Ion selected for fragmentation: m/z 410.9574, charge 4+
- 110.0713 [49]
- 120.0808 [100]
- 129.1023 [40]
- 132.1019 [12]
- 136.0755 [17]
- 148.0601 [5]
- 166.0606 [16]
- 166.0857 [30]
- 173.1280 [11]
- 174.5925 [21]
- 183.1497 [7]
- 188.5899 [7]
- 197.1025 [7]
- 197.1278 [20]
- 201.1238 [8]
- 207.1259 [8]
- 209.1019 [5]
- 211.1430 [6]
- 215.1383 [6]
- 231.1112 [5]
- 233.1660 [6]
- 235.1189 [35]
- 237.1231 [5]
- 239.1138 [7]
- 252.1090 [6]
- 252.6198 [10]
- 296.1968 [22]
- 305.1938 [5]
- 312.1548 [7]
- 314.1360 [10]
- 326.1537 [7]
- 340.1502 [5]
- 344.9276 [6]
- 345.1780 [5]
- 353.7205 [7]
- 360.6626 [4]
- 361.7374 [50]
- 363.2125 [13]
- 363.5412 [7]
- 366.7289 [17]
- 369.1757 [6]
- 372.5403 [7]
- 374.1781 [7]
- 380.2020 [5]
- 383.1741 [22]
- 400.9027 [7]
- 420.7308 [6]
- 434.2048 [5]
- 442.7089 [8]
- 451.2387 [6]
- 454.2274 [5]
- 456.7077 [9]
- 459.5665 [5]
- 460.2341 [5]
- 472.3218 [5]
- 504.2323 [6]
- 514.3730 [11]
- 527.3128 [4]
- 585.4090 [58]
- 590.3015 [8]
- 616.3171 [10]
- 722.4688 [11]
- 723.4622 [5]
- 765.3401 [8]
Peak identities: 166.0857: y1 +F; 237.1231: y2 +A; 374.1781: y3 +H; 616.3171: y5 +KN; 239.1138: b2 +HT; 188.5899: b3^2+ +H; 504.2323: b4 +Q; 252.6198: b4^2+; 326.1537: b5^2+ +F; 765.3401: b6 +N; 383.1741: b6^2+; 456.7077: b7^2+ +F; 380.2020: int KNH; 451.2387: int KNHA; 110.0713: immonium H; 120.0808: immonium F
Call: HTHQFNFIKNHAF
Match probability: 0.99
Other possibilities: none close
Molecular formula: C77H105N23O18
Theoretical neutral mass: 1639.8008 Da
Precursor error: -0.2 ppm
Bonds covered: 10 of 12
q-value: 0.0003
Source protein: Guanidinoacetate N-methyltransferase (GAMT, Q14353)
Residues: 145-157
Taxon: Homo sapiens

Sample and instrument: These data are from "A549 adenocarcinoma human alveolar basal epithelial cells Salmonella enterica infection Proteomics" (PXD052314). Species listed for the study: Escherichia coli and Homo sapiens. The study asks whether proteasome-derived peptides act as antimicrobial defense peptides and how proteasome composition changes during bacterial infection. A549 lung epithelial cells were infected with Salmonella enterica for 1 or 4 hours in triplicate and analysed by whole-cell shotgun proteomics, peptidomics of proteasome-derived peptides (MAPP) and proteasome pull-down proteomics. Recorded for this sample: strain: A549; material: cells. Digestion protocol: none (no protease). Setup: Orbitrap Exploris 480, HCD.